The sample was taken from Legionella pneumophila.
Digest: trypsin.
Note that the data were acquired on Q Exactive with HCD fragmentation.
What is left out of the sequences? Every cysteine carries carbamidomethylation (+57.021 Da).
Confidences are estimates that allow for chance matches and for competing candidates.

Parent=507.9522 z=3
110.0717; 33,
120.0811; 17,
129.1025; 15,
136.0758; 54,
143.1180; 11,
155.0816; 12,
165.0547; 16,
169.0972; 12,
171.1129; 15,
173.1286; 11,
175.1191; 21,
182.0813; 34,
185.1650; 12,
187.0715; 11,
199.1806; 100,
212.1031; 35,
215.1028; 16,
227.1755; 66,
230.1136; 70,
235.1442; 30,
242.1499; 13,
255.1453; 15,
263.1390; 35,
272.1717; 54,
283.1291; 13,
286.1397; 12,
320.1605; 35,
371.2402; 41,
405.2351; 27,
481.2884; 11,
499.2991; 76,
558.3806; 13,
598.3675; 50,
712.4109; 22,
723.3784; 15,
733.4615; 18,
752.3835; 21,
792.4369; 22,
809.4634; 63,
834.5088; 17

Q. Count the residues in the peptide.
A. Its length is 14 residues.

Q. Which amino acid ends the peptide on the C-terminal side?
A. That is arginine (R).

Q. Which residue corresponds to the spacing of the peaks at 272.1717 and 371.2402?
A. It works out to 99.0685, which fits valine (V) (residue mass 99.0684).

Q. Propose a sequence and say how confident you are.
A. ILVDASNPNVQVPR [firm]

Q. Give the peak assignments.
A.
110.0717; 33 [none],
120.0811; 17 [none],
129.1025; 15 [none],
136.0758; 54 [none],
143.1180; 11 [none],
155.0816; 12 [none],
165.0547; 16 [none],
169.0972; 12 [none],
171.1129; 15 [none],
173.1286; 11 [none],
175.1191; 21 [y(1)],
182.0813; 34 [none],
185.1650; 12 [none],
187.0715; 11 [int. DA],
199.1806; 100 [a(2)],
212.1031; 35 [int. NP],
215.1028; 16 [int. VD],
227.1755; 66 [b(2)],
230.1136; 70 [none],
235.1442; 30 [none],
242.1499; 13 [none],
255.1453; 15 [y(2)-NH3],
263.1390; 35 [none],
272.1717; 54 [y(2)],
283.1291; 13 [none],
286.1397; 12 [int. VDA],
320.1605; 35 [none],
371.2402; 41 [y(3)],
405.2351; 27 [y(7)++],
481.2884; 11 [y(4)-H2O],
499.2991; 76 [y(4)],
558.3806; 13 [none],
598.3675; 50 [y(5)],
712.4109; 22 [y(6)],
723.3784; 15 [none],
733.4615; 18 [none],
752.3835; 21 [none],
792.4369; 22 [none],
809.4634; 63 [y(7)],
834.5088; 17 [none]

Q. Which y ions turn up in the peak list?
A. y1, y2, y3, y4, y5, y6 and y7.